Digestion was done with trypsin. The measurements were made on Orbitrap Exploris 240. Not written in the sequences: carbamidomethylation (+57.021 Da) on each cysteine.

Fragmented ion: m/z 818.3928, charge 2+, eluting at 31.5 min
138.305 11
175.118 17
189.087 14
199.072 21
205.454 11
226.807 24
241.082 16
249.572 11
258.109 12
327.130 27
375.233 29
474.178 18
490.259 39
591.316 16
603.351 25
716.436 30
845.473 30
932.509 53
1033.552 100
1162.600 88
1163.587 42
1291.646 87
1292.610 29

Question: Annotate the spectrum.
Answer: 175.118 y1, 375.233 y3, 490.259 y4, 603.351 y5, 716.436 y6, 845.473 y7, 932.509 y8, 1033.552 y9, 1162.600 y10, 1291.646 y11, 474.178 b4, 199.072 b2-H2O, 327.130 b3-H2O, 189.087 a2, 258.109 internal-QE

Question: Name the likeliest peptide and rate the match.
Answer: DTQEETSELLDLSR - 99%